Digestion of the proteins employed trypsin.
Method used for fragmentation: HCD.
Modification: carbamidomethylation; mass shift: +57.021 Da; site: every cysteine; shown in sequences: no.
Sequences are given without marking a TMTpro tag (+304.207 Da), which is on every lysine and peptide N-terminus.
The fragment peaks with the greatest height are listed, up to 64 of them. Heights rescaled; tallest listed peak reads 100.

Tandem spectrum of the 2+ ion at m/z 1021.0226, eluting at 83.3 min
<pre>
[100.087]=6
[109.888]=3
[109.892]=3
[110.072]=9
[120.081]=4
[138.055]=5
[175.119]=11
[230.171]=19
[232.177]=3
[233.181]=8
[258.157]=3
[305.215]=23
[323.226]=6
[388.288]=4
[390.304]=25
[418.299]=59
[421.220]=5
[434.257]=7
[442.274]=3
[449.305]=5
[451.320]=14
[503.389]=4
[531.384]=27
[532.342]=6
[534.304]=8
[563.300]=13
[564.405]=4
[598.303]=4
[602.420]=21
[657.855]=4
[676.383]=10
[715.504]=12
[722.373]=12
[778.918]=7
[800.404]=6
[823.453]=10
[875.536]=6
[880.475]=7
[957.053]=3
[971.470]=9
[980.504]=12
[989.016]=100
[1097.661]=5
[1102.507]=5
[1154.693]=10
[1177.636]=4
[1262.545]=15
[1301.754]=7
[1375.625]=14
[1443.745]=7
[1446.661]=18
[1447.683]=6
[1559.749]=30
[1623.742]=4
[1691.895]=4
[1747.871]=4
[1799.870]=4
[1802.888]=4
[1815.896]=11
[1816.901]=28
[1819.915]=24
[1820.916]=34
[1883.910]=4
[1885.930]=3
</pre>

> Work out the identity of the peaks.
175.119: y1; 598.303: y4; 1623.742: y13; 418.299: b1; 531.384: b2; 602.420: b3; 715.504: b4; 875.536: b5; 1177.636: b8; 657.855: b9²⁺; 1443.745: b10; 722.373: b10²⁺; 778.918: b11²⁺; 258.157: y2-CH4SO; 421.220: y3-CH4SO; 534.304: y4-CH4SO; 800.404: y6-CH4SO; 971.470: y8-CH4SO; 1102.507: y9-CH4SO; 1262.545: y10-CH4SO; 1375.625: y11-CH4SO; 1446.661: y12-CH4SO; 1559.749: y13-CH4SO; 390.304: a1; 503.389: a2; 110.072: Imm-H; 305.215: cleaved tag

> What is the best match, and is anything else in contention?
  ILALCMGNHELYM[Oxidation]R: 99%

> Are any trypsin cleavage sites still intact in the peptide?
The peptide contains none.

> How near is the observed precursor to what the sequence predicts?
Theoretical m/z = 1021.0213, thus error = +1.3 ppm.